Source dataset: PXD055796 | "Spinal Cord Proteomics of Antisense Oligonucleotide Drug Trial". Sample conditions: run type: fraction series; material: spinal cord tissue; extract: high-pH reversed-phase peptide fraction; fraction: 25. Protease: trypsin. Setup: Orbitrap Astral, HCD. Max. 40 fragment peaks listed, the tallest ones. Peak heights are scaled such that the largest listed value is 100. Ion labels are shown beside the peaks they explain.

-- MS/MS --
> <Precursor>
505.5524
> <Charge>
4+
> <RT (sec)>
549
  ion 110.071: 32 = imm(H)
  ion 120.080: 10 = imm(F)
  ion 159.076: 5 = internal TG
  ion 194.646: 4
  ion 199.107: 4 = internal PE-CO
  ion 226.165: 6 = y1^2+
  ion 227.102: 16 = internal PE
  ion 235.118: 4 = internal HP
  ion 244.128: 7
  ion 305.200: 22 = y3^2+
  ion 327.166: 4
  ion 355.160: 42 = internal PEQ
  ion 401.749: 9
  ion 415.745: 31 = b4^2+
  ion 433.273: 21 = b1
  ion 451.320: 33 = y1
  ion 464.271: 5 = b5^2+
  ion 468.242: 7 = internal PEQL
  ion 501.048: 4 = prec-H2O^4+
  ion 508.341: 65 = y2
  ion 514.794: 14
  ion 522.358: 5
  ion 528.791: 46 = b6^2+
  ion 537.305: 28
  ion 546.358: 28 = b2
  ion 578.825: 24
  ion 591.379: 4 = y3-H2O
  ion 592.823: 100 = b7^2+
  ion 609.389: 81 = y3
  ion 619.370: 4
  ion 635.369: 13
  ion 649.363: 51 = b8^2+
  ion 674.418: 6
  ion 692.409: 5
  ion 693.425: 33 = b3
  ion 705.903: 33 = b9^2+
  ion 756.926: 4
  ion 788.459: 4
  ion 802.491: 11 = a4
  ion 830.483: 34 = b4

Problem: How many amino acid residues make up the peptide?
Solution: Peptide length = 12 residues.

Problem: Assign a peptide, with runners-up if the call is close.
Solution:
1. (tmtpro)-QLFHPEQLITGK(tmtpro) [95%]
2. (tmtpro)-QIFHPEQLITGK(tmtpro) [5%]

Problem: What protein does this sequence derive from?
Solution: Tubulin alpha-1A chain (TUBA1A, Q71U36), residues 85 to 96 (shared; other genes: 7).